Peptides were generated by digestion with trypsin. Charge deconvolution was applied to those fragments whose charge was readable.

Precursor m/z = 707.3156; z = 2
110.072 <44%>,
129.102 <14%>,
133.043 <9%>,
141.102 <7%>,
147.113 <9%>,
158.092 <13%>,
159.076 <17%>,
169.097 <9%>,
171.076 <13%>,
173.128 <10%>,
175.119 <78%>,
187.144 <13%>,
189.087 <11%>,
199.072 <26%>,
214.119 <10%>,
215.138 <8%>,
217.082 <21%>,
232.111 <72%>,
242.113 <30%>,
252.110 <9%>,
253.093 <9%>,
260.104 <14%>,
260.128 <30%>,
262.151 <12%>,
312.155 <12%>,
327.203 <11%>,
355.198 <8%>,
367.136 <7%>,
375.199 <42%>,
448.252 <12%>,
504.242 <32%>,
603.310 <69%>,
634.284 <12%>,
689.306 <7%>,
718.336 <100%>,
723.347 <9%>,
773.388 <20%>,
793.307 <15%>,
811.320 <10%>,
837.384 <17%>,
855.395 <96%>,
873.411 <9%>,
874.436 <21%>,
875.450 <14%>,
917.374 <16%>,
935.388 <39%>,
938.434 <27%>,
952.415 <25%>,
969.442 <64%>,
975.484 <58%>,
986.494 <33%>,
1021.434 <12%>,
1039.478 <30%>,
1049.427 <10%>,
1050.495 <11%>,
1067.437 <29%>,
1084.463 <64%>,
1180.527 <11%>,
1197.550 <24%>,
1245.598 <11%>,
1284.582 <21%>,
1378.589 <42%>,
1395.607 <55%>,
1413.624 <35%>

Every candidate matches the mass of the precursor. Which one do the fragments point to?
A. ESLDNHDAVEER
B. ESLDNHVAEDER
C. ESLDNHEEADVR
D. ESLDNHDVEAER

D. b and y ions with a match: 10 for A, 8 for B, 8 for C and 12 for D.

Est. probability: 0.99
Peak annotations: y1 +R (175.119), y3 +AE (375.199), y4 +E (504.242), y5 +V (603.310), y6 +D (718.336), y7 +H (855.395), y8 +N (969.442), y9 +D (1084.463), y10 +L (1197.550), y11 +S (1284.582), b2 +ES (217.082), b7 (811.320), y1-NH3 (158.092), y7-H2O (837.384), y8-NH3 (952.415), y9-NH3 (1067.437), y10-NH3 (1180.527), y11-NH3²⁺ (634.284), b2-H2O (199.072), b3-H2O (312.155), b7-H2O (793.307), a2 (189.087), precursor (1413.624), NH internal (252.110), HD internal (253.093), DNH internal (367.136), imm. H (110.072)